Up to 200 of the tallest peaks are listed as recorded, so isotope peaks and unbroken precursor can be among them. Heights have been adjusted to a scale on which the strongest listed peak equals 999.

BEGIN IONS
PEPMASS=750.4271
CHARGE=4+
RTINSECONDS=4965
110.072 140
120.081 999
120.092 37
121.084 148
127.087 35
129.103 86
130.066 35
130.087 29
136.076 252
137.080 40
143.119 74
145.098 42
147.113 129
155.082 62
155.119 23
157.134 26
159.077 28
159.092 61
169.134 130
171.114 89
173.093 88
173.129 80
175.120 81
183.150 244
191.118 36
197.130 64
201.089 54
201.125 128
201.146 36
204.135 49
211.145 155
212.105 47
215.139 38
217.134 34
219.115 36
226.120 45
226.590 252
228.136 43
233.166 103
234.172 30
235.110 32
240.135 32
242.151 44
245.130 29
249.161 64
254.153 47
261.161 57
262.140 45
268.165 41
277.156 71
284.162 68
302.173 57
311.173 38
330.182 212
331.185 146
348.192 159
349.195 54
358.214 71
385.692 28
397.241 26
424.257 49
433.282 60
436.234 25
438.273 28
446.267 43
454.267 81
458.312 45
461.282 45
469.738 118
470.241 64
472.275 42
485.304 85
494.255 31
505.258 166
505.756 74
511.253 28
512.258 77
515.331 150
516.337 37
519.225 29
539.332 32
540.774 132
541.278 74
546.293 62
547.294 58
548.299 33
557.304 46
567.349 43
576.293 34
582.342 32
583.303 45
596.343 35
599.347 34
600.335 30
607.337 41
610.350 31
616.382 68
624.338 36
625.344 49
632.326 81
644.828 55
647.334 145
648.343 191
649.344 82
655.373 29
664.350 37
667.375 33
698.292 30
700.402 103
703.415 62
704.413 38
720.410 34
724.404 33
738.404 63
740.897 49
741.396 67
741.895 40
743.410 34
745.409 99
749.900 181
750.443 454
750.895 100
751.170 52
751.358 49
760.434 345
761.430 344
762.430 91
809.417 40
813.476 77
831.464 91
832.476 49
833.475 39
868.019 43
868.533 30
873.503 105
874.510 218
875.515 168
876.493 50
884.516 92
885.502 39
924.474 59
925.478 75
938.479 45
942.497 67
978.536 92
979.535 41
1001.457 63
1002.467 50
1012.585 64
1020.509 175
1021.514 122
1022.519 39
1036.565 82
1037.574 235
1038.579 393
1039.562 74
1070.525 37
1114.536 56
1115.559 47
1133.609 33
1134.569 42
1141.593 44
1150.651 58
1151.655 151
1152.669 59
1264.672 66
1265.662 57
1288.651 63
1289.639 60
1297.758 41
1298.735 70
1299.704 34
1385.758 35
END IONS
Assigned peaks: 147.11 -> y1, 485.30 -> y5, 599.35 -> y6, 700.40 -> y7, 813.48 -> y8, 884.52 -> y9, 1012.59 -> y10, 1297.76 -> y13, 868.02 -> y18^2+, 738.40 -> b7, 809.42 -> b8, 938.48 -> b9, 469.74 -> b9^2+, 505.26 -> b10^2+, 540.77 -> b11^2+, 576.29 -> b12^2+, 1264.67 -> b13, 129.10 -> y1-H2O, 130.09 -> y1-NH3, 1134.57 -> b12-NH3, 470.24 -> b9^2+ 13C, 505.76 -> b10^2+ 13C, 541.28 -> b11^2+ 13C
Sequences that fit:
1. RPQEVGAAEAAALPVAGLTALQALTNPAGLK	90%
Chemical formula: C132H224N38O41; Calculated monoisotopic mass: 2997.6611 Da; Share of listed intensity explained: 12%; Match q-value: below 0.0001; Observed mass: 2997.679 Da
Further peaks fit a co-eluting peptide: AVASISAGNDDLIGSMIADAIDK, charge 3, m/z 749.71; its peaks: 171.11 -> b2, 242.15 -> b3, 262.14 -> y2, 600.34 -> b7, 632.33 -> y6, 745.41 -> y7, 1001.46 -> b11, 1020.51 -> y10, 1114.54 -> b12

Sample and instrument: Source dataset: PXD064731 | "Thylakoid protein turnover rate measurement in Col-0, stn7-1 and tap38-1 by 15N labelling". Origin (species): Arabidopsis thaliana. The sample: strain: Col-0; genotype: wild type; treatment: 15N metabolic labelling. Peptides were generated by digestion with trypsin. Mass spectrometer: Orbitrap Exploris 240. Fragmentation method: HCD.